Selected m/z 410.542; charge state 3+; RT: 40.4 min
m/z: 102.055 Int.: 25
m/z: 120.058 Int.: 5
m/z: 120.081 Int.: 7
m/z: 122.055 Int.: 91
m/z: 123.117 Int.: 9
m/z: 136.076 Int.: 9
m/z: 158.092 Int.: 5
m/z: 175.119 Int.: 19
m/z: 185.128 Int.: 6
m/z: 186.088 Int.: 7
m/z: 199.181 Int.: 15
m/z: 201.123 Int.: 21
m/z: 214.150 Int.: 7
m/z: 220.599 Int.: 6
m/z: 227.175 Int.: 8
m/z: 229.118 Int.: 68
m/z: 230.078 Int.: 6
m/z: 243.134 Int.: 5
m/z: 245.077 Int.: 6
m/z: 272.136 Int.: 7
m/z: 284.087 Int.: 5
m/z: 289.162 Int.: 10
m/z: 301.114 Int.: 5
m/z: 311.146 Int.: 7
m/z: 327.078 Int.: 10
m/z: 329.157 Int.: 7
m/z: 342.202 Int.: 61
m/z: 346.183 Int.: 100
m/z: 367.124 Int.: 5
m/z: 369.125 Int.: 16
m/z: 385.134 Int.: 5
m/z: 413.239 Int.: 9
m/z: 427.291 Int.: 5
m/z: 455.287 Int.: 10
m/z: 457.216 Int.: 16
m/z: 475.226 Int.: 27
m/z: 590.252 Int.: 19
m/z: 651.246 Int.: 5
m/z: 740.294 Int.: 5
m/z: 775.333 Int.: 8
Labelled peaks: 102.055: Imm-E, 158.092: y1-NH3, 175.119: y1, 185.128: int. LA, 186.088: int. AN, 199.181: int. IL-CO, 201.123: a2, 227.175: int. IL, 229.118: b2, 230.078: int. ND, 243.134: int. EI, 245.077: int. DQ[Deamidated], 272.136: y2-NH3, 289.162: y2, 301.114: int. AND, 329.157: y3-NH3, 342.202: b3, 346.183: y3, 427.291: a4, 455.287: b4, 457.216: y4-H2O, 475.226: y4, 590.252: y5, 775.333: y7
Leading candidate: VEILANDQ[Deamidated]GNR, 50%; alternatively VEIIANDQ[Deamidated]GNR, 50%
These differ only by I and L, which have the same mass.
Precursor neutral mass: 1228.604 Da

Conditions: The material is from Homo sapiens. Sample details: strain: Kit225; material: T-cells; silac mix: unstimulated (light), IL-2 5 min (medium), IL-15 5 min (heavy); method: triple SILAC, Q Exactive; extract: phosphotyrosine immunoprecipitation. Proteins were subjected to digestion with trypsin. Fragmentation was carried out by HCD.